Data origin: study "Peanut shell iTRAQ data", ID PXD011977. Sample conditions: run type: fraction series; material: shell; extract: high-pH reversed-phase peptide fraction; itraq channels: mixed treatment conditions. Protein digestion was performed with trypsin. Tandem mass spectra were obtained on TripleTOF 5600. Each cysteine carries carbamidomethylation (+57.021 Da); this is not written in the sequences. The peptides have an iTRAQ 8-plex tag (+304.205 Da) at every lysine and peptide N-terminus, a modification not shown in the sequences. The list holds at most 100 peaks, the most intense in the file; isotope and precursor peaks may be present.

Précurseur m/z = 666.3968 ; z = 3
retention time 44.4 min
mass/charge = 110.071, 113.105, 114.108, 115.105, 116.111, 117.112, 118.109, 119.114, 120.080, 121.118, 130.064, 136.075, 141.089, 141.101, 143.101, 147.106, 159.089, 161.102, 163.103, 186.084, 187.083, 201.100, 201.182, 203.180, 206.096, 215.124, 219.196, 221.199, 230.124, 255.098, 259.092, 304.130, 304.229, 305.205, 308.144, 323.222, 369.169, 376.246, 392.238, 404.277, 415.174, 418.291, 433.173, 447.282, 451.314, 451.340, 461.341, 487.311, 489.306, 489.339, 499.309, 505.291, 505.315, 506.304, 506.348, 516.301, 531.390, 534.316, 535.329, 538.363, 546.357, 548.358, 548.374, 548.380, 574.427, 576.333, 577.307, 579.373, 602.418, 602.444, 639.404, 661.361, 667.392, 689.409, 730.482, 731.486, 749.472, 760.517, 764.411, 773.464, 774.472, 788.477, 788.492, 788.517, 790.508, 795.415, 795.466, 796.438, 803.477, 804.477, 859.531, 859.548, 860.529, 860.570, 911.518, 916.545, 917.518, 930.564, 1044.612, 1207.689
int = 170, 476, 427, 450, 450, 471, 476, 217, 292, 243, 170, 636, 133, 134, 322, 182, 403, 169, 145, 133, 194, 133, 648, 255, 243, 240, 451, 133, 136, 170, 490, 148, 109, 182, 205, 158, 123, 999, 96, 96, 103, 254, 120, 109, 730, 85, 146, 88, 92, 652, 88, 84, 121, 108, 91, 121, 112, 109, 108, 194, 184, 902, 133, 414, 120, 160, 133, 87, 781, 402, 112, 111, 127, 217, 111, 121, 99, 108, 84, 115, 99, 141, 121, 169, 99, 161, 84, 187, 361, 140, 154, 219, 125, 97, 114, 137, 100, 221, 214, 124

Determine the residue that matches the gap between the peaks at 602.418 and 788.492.
Between the peaks lies a gap of 186.074, matching tryptophan (W), for which the residue mass is 186.079.

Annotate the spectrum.
y1+ +K (451.314) | y2+ +P (548.374) | y4+ +EL (790.508) | y6++ +NY (534.316) | b1+ +A (376.246) | b2+ +I (489.339) | b3+ +L (602.418) | b4+ +W (788.492) | b5+ +A (859.531) | b6+ +A (930.564) | b7+ +N (1044.612) | b8+ +Y (1207.689) | y4-NH3+ (773.464) | a2+ (461.341) | a3+ (574.427) | immonium Y (136.075) | immonium W (159.089) | reporter (113.105) | reporter (114.108) | reporter (115.105) | reporter (116.111) | reporter (117.112) | reporter (118.109) | reporter (119.114) | reporter (121.118) | y4-NH3+ 13C (774.472) | b5+ 13C (860.529)

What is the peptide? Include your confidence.
AILWAANYELPK 0.99

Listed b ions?
b1, b2, b3, b4, b5, b6, b7 and b8.